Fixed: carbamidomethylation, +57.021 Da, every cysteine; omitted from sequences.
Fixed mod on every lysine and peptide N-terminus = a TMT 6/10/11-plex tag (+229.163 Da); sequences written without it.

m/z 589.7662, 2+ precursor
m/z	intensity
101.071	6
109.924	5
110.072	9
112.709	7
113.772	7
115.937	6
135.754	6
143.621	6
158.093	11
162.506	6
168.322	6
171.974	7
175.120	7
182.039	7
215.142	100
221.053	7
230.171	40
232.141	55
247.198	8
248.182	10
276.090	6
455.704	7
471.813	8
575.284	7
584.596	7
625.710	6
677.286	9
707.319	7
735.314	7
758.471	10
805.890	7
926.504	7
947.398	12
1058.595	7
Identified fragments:
175.120 → y1
232.141 → y2
575.284 → b3
735.314 → b4
947.398 → b6
158.093 → y1-NH3
707.319 → a4
101.071 → Imm-Q
230.171 → intact tag
Best match: CGQCPDGR, 98%
Formula: C42[13C]4H76N15[15N]O16S2
Calculated monoisotopic mass: 1177.5171 Da
Error: +0.6 ppm
Bond coverage: 4 of 7
Protein: Agrin (AGRN, O00468)
Residues: 877-884
Taxon: Homo sapiens
Precursor neutral mass: 1177.518 Da
Residues the ladder does not order: C1-Q3, P5-D6

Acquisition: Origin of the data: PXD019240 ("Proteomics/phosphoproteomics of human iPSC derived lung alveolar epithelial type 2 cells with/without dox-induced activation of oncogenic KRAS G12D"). Biological source: Homo sapiens. Experimental condition: strain: iPSC line with NKX2-1 GFP and SFTPC tdTomato reporters; material: iPSC-derived alveolar epithelial type 2 cells; genotype: doxycycline-inducible KRAS G12D in AAVS1; extract: whole proteome; tmt mix: doxycycline vs vehicle. Protein cleavage by trypsin. The data come from Q Exactive HF-X. Where isotope peaks gave a fragment's charge, it was converted to its singly charged m/z.